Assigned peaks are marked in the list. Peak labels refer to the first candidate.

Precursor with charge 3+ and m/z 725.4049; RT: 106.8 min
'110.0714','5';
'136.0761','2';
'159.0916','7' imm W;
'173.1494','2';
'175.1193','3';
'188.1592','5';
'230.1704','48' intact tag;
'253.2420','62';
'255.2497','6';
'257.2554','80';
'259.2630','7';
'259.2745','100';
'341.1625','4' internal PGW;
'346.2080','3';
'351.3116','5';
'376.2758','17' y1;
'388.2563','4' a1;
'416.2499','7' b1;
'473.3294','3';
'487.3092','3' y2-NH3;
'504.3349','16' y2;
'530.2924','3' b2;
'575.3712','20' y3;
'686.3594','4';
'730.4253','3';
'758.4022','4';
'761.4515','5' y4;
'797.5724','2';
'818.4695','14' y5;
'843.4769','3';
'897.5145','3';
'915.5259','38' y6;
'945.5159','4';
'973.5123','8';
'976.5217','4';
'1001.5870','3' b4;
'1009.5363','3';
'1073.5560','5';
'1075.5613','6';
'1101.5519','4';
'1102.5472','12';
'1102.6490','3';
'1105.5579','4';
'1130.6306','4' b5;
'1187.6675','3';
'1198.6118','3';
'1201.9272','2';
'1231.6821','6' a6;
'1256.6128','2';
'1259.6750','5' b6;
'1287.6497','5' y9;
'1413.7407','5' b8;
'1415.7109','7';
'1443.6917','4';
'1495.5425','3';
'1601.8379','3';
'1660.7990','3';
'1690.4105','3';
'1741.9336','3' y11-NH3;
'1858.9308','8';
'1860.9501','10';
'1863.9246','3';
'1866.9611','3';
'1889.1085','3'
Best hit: (tmt)-WNK(tmt)NEEPGWAQK(tmt) - 99%
Mods: a TMT 6/10/11-plex tag on the N-terminus, a TMT 6/10/11-plex tag on K3 and a TMT 6/10/11-plex tag on K12; Elemental formula: C91[13C]12H155N22[15N]3O26; Theoretical neutral mass: 2173.1889 Da; Error: +1.8 ppm; Matched intensity: 34%; Bond coverage: 11 of 11; Protein: HSac2 domain-containing protein (MGAL_10B085718, A0A8B6HL43); Protein positions: 202-213

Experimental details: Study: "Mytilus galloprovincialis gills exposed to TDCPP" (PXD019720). Organism: Mytilus galloprovincialis. Experimental condition: run type: fraction series; material: gills; mixed conditions: control, solvent control (acetone) and TDCPP 10 µg/L at 7 and 28 days; extract: high pH reversed-phase peptide fraction; fraction: fraction 6. The digestion used trypsin. Acquisition instrument: LTQ Orbitrap Elite.